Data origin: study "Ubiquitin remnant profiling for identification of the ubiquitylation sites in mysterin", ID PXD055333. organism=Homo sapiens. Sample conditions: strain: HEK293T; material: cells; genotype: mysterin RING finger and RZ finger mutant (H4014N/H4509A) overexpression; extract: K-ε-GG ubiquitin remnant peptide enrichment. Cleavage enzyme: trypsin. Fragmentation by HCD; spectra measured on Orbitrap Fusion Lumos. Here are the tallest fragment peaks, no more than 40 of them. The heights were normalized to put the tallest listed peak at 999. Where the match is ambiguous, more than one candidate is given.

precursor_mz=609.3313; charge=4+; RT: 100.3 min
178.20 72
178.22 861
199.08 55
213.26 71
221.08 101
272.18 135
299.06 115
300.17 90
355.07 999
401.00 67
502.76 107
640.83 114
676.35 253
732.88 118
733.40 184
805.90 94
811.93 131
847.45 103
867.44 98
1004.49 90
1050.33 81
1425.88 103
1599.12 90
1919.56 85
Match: WIIQSLASAIAYLHNNDIVHR 90%
Modifications: none; Chemical formula: C111H172N32O30; Monoisotopic mass: 2433.2917 Da; Intensity explained: 29%; Source protein: Serine/threonine-protein kinase 33 (STK33, Q9BYT3); Residues: 217-237; Order not shown by the fragments: W1-I2, I3-L6, S8-A9, Y12-L13, N15-R21
Peak annotations: 867.44 y7+, 1004.49 y8+, 502.76 y8++, 640.83 y10++, 676.35 y11++, 732.88 y12++, 811.93 y14++, 847.45 y15++, 300.17 b2+, 272.18 a2+